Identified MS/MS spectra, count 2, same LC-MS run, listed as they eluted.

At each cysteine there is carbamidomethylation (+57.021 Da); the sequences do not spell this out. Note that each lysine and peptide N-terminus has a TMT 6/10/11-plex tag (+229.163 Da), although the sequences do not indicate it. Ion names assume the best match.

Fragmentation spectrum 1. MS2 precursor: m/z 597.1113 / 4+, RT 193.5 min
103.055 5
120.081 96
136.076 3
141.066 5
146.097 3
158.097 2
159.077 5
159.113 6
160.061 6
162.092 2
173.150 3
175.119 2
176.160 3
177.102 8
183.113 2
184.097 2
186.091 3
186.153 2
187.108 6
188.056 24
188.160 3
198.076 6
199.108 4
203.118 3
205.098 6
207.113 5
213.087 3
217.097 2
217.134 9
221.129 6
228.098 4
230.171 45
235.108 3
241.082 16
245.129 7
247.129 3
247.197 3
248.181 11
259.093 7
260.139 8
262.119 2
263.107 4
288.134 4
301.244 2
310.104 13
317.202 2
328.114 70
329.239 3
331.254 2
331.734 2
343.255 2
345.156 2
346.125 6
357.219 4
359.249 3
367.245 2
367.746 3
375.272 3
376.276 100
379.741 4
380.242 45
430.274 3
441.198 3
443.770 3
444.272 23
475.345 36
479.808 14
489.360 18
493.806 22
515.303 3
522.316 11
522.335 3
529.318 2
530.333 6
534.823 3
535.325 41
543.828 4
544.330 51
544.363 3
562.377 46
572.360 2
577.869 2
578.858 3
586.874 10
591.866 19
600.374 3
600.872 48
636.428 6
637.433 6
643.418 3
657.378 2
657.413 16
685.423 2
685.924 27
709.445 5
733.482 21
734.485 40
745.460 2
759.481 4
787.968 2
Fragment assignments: 120.08 F immonium, 141.07 int(GT-H2O), 159.08 int(GT), 159.11 int(SV-CO), 177.10 int(GF-CO), 187.11 int(SV), 205.10 int(GF), 207.11 int(FS-CO), 217.10 int(FS-H2O), 230.17 cleaved tag, 235.11 int(FS), 262.12 int(GFG), 359.25 y1-NH3, 376.28 y1, 380.24 b3++, 444.27 b4++, 475.35 y2, 493.81 b5++, 535.33 b6-H2O++, 544.33 b6++, 544.36 y3-H2O, 562.38 y3, 591.87 b7-H2O++, 600.87 b7++, 657.41 b8++, 685.92 b9++, 709.45 y4, 759.48 b3, 787.97 b11++
Leading candidate: KGDQVTLIGFGTFSVK via the M+1 peak [near certain, 99%]
Modifications: only the fixed ones; Intensity explained: 60%; Cleavages seen: 12 of 15

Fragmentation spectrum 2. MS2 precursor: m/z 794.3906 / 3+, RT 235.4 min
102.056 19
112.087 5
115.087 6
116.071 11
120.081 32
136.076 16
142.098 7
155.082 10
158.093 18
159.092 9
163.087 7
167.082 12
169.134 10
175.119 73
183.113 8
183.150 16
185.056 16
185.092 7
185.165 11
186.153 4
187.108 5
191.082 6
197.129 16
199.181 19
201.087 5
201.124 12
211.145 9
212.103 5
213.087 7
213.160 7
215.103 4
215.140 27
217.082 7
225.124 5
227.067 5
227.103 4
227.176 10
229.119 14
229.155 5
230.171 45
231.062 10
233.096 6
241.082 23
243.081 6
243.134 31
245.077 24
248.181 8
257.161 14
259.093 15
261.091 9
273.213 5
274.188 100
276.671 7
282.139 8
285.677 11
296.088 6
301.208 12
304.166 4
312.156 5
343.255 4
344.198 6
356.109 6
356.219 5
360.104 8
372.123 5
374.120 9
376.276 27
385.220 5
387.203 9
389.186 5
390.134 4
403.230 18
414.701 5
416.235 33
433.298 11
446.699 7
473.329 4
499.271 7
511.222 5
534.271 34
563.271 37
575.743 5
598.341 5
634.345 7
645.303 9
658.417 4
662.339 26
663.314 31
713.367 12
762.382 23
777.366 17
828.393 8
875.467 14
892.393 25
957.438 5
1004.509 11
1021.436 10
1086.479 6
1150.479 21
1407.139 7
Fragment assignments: 102.06 E immonium, 112.09 R-NH3 immonium, 158.09 y1-NH3, 175.12 y1, 185.17 int(LV-CO), 187.11 int(VD-CO), 199.18 int(LL-CO), 201.12 int(VE-CO), 213.16 int(LV), 215.10 int(VD), 215.14 int(EL-CO), 217.08 int(DE-CO), 225.12 int(EL-H2O), 227.07 int(DE-H2O), 227.18 int(LL), 229.12 int(VE), 230.17 cleaved tag, 231.06 int(DD), 233.10 int(EM-CO), 241.08 int(EE-H2O), 243.08 int(EM-H2O), 243.13 int(EL), 245.08 int(DE), 257.16 y2-NH3, 259.09 int(EE), 261.09 int(EM), 273.21 a1, 274.19 y2, 301.21 b1, 356.11 int(DEE-H2O), 356.22 int(ELL), 360.10 int(DDE), 372.12 int(EME-H2O), 374.12 int(DEE), 385.22 y3-H2O, 390.13 int(EME), 403.23 y3, 416.24 b2, 499.27 b3-CH4SO, 534.27 y4, 563.27 b3, 598.34 b4-CH4SO, 634.35 a4, 645.30 y5-H2O, 662.34 b4, 663.31 y5, 713.37 b5-CH4SO, 762.38 y6, 777.37 b5, 828.39 b6-CH4SO, 875.47 y7, 892.39 b6, 957.44 b7-CH4SO, 1004.51 y8, 1021.44 b7, 1086.48 b8-CH4SO, 1150.48 b8
Leading candidate: ADM[+15.9949]VDDEELLELVEMEVR via the M+1 peak [near certain, 99%]
Modifications: oxidation on M3; Intensity explained: 71%; Cleavages seen: 16 of 17

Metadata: Proteins were digested with trypsin. MS instrument: Q Exactive HF | fragmentation: HCD.